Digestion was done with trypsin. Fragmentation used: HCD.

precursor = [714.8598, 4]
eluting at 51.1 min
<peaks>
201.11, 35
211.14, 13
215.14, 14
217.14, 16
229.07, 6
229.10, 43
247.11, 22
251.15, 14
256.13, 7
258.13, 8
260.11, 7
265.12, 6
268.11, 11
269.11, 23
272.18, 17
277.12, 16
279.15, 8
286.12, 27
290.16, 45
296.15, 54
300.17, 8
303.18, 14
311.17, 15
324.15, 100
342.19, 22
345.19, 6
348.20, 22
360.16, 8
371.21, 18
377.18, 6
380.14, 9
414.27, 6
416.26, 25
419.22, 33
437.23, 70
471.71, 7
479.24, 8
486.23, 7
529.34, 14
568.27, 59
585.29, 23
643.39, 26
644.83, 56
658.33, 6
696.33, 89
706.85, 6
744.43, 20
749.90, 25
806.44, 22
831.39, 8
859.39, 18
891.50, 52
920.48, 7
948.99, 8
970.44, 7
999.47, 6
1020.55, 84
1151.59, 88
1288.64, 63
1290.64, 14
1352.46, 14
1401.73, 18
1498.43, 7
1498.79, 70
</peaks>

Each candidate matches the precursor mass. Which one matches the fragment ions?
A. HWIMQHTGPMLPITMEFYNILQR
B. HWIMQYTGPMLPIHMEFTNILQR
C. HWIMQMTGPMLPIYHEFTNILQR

It's B: HWIMQYTGPMLPIHMEFTNILQR. Totals of matched b and y ions: 9 for A, 21 for B and 11 for C.

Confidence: 99%
Assignments: {"internal PM-CO": 201.11, "internal LP": 211.14, "internal PM": 229.10, "internal YT-H2O": 247.11, "internal IH": 251.15, "internal TGP": 256.13, "internal MQ": 260.11, "internal YT": 265.12, "internal HM": 269.11, "internal WI-CO": 272.18, "internal EF": 277.12, "internal GPM": 286.12, "a2": 296.15, "internal WI": 300.17, "y2": 303.18, "b2": 324.15, "internal PML": 342.19, "internal PIH": 348.20, "y3": 416.26, "b3-H2O": 419.22, "b3": 437.23, "b7-H2O++": 471.71, "internal PIHM": 479.24, "y4": 529.34, "b4": 568.27, "y5": 643.39, "y10++": 644.83, "b5": 696.33, "y6": 744.43, "y12++": 749.90, "y13++": 806.44, "a6": 831.39, "b6": 859.39, "y7": 891.50, "y15++": 920.48, "y16++": 948.99, "y8": 1020.55, "y9": 1151.59, "y10": 1288.64, "y11": 1401.73, "y12": 1498.79}